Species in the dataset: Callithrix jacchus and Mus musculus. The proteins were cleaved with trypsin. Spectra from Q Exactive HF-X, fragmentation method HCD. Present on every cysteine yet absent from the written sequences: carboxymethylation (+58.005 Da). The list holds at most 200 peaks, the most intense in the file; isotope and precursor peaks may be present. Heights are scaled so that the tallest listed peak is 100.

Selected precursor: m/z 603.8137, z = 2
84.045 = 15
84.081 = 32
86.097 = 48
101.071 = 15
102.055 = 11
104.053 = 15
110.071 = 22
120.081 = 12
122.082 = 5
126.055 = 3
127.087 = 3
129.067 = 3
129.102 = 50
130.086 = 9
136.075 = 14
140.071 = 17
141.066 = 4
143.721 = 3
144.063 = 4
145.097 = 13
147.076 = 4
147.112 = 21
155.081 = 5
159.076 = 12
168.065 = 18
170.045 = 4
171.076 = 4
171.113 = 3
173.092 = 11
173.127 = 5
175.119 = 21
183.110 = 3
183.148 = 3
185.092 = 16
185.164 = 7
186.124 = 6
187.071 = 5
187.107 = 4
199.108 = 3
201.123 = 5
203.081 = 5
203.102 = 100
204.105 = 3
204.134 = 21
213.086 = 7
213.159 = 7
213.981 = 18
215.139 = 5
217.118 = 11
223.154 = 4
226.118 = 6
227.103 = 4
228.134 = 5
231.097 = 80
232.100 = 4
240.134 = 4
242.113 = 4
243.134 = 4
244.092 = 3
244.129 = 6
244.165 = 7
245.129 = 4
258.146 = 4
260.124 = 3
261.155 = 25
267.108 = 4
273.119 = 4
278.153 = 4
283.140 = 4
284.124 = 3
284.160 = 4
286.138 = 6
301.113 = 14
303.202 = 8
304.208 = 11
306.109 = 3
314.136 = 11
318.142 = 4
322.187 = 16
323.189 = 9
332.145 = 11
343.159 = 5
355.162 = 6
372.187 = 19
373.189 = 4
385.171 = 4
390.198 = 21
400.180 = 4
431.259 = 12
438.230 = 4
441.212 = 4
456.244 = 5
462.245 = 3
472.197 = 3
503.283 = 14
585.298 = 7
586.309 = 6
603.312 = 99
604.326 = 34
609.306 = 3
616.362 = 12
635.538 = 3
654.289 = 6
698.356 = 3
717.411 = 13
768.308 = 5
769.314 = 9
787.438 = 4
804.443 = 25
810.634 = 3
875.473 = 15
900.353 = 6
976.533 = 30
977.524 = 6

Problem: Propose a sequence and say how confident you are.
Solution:
* TETASTLIENK	99%

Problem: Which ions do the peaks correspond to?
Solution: 84.045 imm E-H2O, 84.081 imm K-NH3, 86.097 imm L/I, 102.055 imm E, 129.102 y1-H2O, 130.086 y1-NH3, 141.066 int. AS-H2O, 145.097 int. TA-CO, 147.112 y1, 155.081 int. TA-H2O, 159.076 int. AS, 173.092 int. TA, 203.102 a2, 204.105 a2 iso1, 213.086 b2-H2O, 215.139 int. TL, 231.097 b2, 232.100 b2 iso1, 242.113 int. TAS-H2O, 243.134 int. IE, 244.092 int. EN, 244.129 y2-NH3, 260.124 int. TAS, 261.155 y2, 314.136 b3-H2O, 332.145 b3, 372.187 y3-H2O, 373.189 y3-H2O iso1, 385.171 b4-H2O, 390.198 y3, 472.197 b5-H2O, 503.283 y4, 616.362 y5, 717.411 y6, 804.443 y7, 875.473 y8, 976.533 y9

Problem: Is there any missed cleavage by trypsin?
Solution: Zero missed sites.